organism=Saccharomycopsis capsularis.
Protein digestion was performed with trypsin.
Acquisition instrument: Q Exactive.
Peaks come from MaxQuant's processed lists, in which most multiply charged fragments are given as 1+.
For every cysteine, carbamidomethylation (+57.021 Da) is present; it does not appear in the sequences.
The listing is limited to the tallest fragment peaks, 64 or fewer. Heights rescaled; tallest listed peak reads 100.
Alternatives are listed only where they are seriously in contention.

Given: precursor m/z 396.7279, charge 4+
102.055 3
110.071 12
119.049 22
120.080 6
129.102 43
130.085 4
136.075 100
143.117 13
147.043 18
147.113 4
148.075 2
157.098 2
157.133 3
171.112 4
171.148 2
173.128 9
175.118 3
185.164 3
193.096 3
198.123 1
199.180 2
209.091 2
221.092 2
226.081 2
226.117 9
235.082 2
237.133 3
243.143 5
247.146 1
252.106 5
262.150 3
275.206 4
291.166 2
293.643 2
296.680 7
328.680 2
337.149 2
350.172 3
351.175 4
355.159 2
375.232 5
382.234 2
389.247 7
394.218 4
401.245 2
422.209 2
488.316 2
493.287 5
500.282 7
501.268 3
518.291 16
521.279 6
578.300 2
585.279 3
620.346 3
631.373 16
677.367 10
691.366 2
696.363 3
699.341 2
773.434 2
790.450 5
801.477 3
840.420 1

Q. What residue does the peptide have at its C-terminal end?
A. Lysine, symbol K.

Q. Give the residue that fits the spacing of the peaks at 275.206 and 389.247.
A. The two peaks differ by 114.041; this matches asparagine (N), residue mass 114.043.

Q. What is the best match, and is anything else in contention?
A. YGLNHVVGLIENKK
Est. probability: 0.99
Lower-ranked matches: none found

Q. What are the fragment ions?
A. 136.075 Y immonium, 129.102 y1-H2O, 631.373 y5, 518.291 y4, 143.117 GL-CO internal, 110.071 H immonium, 389.247 y3, 500.282 y4-H2O, 252.106 NH internal, 243.143 NK internal, 275.206 y2, 147.113 y1, 130.085 y1-NH3, 351.175 NHV internal, 171.112 GL internal, 801.477 y7, 193.096 a2, 102.055 E immonium, 585.279 b5, 501.268 y4-NH3, 237.133 HV internal, 422.209 GLNH internal, 401.245 y7(2+), 157.098 VG internal, 221.092 b2, 840.420 b8

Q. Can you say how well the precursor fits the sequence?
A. Compared with the calculated m/z (396.7281), the error amounts to -0.4 ppm.

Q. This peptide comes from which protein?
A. 60S ribosomal protein L8 (DASC09_023730, A0AAV5QJU0, Saccharomycopsis crataegensis), residues 135 to 148.